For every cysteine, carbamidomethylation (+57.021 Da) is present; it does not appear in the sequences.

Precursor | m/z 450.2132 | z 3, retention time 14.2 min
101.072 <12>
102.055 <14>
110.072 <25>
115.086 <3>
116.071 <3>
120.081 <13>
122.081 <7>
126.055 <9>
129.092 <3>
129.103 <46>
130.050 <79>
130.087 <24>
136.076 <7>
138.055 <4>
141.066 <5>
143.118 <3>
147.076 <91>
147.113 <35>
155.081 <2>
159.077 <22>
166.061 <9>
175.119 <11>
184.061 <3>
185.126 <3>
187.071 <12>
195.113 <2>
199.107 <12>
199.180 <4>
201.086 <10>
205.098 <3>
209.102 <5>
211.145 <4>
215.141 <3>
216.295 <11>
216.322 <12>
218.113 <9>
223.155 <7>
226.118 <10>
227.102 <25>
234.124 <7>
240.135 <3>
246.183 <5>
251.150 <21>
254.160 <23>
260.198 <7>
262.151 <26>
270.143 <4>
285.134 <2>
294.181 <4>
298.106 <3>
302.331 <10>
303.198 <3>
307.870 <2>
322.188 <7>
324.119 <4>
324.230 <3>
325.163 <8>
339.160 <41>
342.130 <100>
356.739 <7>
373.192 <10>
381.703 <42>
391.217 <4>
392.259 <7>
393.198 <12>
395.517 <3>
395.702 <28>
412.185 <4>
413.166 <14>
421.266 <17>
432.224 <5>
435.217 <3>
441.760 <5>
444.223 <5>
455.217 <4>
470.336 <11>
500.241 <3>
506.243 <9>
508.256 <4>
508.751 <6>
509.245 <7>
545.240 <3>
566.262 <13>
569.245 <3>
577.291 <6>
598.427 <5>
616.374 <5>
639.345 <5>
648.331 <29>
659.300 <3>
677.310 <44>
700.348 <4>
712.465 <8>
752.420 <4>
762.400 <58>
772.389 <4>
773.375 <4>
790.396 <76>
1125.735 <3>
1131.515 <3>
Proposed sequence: RPHDGNIPEDAQ
How sure: very high
Alternatives: none
PTMs: none
Elemental formula: C55H85N19O21
Share of listed intensity explained: 51%
Protein: Cyclin-dependent kinases regulatory subunit (QR46_1143, A0A132NXP8)
Protein positions: 74-85
Precursor neutral mass: 1347.618 Da
Stretches of unproven order: R1-P2, G5-N6
Fragment matches: 147.076 [y1], 218.113 [y2], 254.160 [b2], 391.217 [b3], 506.243 [b4], 677.310 [b6], 339.160 [b6^2], 790.396 [b7], 395.702 [b7^2], 444.223 [b8^2], 508.751 [b9^2], 1131.515 [b10], 566.262 [b10^2], 130.050 [y1-17], 201.086 [y2-17], 659.300 [b6-18], 772.389 [b7-18], 773.375 [b7-17], 435.217 [b8-18^2], 500.241 [b9-17^2], 762.400 [a7], 324.119 [int PED-18], 342.130 [int PED], 413.166 [int PEDA], 101.072 [immonium Q], 102.055 [immonium E], 110.072 [immonium H]

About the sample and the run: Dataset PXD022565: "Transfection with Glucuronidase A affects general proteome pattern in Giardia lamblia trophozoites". Sampled organism(s): Giardia duodenalis assemblage B. The study tests how stable transfection with a plasmid expressing a foreign gene (E. coli glucuronidase A, GusA, with a puromycin resistance marker) changes the whole proteome of Giardia lamblia WBC6 trophozoites. Untransfected and GusA-transfected trophozoites were compared by label-free shotgun proteomics with three biological replicates each and three repeat injections. Sample conditions: strain: WBC6; material: trophozoites; genotype: wild type (untransfected); medium: modified TYI-S-33. Proteolysis was carried out with trypsin. Tandem mass spectra were obtained on Q Exactive HF by means of HCD fragmentation.